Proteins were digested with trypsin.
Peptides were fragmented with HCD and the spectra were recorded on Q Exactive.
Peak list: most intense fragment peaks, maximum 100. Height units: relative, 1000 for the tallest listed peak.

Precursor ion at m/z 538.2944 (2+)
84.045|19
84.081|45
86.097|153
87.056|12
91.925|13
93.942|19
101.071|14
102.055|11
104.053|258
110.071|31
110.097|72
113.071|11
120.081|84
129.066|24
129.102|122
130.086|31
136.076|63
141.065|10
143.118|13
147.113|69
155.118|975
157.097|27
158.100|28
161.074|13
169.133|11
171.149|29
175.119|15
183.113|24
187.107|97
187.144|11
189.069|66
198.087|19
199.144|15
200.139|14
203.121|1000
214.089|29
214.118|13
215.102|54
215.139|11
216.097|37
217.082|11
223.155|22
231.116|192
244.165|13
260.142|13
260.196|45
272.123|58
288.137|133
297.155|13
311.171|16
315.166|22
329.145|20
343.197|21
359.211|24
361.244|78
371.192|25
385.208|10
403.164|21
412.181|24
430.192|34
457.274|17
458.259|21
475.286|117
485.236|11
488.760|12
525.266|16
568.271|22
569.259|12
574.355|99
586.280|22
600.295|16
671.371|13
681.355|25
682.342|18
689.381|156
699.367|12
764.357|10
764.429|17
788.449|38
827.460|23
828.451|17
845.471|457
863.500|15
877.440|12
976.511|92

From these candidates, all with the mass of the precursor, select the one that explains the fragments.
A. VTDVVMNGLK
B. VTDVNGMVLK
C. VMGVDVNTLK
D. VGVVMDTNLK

C
b and y ion matches: 4 for A, 5 for B, 12 for C and 6 for D.

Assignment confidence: 99%
Fragment matches:
84.08	Imm-K-NH3
86.10	Imm-L/I
87.06	Imm-N
104.05	Imm-M
129.10	y(1)-H2O
130.09	y(1)-NH3
147.11	y(1)
157.10	GV internal
161.07	MG-CO internal
187.11	VD-CO internal
187.14	TL-CO internal
189.07	MG internal
198.09	NT-H2O internal
203.12	a(2)
214.12	VN internal
215.10	VD internal
215.14	TL internal
216.10	NT internal
231.12	b(2)
260.14	a(3)
260.20	y(2)
272.12	GVD internal
288.14	b(3)
297.16	VNT-H2O internal
315.17	VNT internal
329.15	DVN internal
361.24	y(3)
371.19	GVDV internal
403.16	MGVD internal
430.19	DVNT internal
457.27	y(4)-H2O
458.26	y(4)-NH3
475.29	y(4)
488.76	y(9)²⁺
574.36	y(5)
671.37	y(6)-H2O
689.38	y(6)
788.45	y(7)
827.46	y(8)-H2O
828.45	y(8)-NH3
845.47	y(8)
976.51	y(9)